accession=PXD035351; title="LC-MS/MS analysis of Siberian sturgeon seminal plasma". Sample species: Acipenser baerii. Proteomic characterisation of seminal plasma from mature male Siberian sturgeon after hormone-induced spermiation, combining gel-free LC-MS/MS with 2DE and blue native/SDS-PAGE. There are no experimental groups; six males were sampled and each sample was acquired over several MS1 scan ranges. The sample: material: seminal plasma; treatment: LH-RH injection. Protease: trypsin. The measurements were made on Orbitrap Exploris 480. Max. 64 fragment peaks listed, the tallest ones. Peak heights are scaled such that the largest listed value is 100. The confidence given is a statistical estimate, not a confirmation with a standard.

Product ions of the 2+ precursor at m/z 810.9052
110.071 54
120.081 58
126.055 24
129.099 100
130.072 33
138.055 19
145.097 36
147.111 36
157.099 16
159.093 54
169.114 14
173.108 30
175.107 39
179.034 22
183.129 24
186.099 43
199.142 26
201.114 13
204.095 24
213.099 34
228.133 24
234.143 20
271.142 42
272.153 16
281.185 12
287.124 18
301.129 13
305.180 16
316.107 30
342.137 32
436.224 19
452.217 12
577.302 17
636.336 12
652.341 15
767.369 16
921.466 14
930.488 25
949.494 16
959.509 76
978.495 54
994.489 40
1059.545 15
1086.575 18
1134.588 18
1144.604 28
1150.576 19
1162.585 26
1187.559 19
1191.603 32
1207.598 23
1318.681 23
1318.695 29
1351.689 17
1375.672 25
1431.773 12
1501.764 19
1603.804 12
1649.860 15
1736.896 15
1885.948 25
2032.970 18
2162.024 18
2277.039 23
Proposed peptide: INWGGVGGIDSIM(ox)ASK
Match confidence: 0.98
Alternatives: none close
Mods: oxidation on M13 | Chemical formula: C70H113N19O23S | Intensity explained: 20% | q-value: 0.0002 | Protein: Uncharacterized protein (EOD39_20582, A0A444UV08) | Position in protein: 83-98 | Measured neutral mass: 1619.796 Da | Order taken from the database: I1-N2, G5-V6, G7-I9, S11-I12
Peak assignments:
147.111  y_1
234.143  y_2
305.180  y_3
452.217  y_4
652.341  y_6
767.369  y_7
994.489  y_10
1150.576  y_12
1207.598  y_13
228.133  b_2
930.488  y_10-CH4SO
1086.575  y_12-CH4SO
1375.672  y_14-H2O
159.093  imm W